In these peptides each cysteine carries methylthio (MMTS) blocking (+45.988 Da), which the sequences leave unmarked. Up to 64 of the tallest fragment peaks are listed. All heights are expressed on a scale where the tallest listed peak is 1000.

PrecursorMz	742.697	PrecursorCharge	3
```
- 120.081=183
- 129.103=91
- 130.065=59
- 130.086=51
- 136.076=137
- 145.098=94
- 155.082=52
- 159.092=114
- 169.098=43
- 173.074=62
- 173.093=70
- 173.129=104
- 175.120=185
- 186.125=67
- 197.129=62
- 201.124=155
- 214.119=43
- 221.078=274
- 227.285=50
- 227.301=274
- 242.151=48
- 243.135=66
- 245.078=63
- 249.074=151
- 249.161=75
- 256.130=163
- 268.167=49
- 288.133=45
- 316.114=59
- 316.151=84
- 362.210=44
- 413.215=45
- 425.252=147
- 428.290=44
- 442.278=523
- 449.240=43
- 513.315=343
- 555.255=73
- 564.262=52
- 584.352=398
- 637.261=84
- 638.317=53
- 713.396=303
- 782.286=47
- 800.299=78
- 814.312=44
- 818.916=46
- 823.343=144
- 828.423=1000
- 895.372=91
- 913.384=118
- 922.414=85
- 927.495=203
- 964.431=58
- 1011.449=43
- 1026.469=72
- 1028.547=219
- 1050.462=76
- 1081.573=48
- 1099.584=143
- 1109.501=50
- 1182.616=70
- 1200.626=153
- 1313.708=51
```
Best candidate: VCTDSTFLITATVDEAAPGLR
P(correct): 0.99
Mods: only the fixed ones
Monoisotopic mass: 2225.0708 Da
Share of listed intensity explained: 72%
Backbone bonds with an ion: 13 of 20
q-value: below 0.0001
Residues the ladder does not order: V1-C2, T3-F7, P18-L20
Labelled peaks:
```
- 120.081=183 "immonium F"
- 129.103=91 "?"
- 130.065=59 "?"
- 130.086=51 "?"
- 136.076=137 "?"
- 145.098=94 "internal TA-28"
- 155.082=52 "internal PG"
- 159.092=114 "?"
- 169.098=43 "internal AP"
- 173.074=62 "?"
- 173.093=70 "internal TA"
- 173.129=104 "internal TV-28"
- 175.120=185 "y1"
- 186.125=67 "?"
- 197.129=62 "?"
- 201.124=155 "internal TV"
- 214.119=43 "?"
- 221.078=274 "a2"
- 227.285=50 "?"
- 227.301=274 "?"
- 242.151=48 "?"
- 243.135=66 "?"
- 245.078=63 "internal DE"
- 249.074=151 "b2"
- 249.161=75 "?"
- 256.130=163 "?"
- 268.167=49 "internal PGL"
- 288.133=45 "?"
- 316.114=59 "internal DEA"
- 316.151=84 "internal TVD"
- 362.210=44 "internal TFL"
- 413.215=45 "?"
- 425.252=147 "y4-17"
- 428.290=44 "?"
- 442.278=523 "y4"
- 449.240=43 "internal STFL"
- 513.315=343 "y5"
- 555.255=73 "?"
- 564.262=52 "?"
- 584.352=398 "y6"
- 637.261=84 "?"
- 638.317=53 "?"
- 713.396=303 "y7"
- 782.286=47 "b7-18"
- 800.299=78 "b7"
- 814.312=44 "?"
- 818.916=46 "?"
- 823.343=144 "?"
- 828.423=1000 "y8"
- 895.372=91 "b8-18"
- 913.384=118 "b8"
- 922.414=85 "?"
- 927.495=203 "y9"
- 964.431=58 "?"
- 1011.449=43 "?"
- 1026.469=72 "b9"
- 1028.547=219 "y10"
- 1050.462=76 "?"
- 1081.573=48 "y11-18"
- 1099.584=143 "y11"
- 1109.501=50 "b10-18"
- 1182.616=70 "y12-18"
- 1200.626=153 "y12"
- 1313.708=51 "y13"
```

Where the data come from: The material is from Arabidopsis thaliana. The sample: strain: Col-0; material: seedlings, 7-day-old; extract: streptavidin pull-down of biotinylated proteins, on-bead trypsin digest. Digest: trypsin. Instrument: Orbitrap Exploris 480, HCD.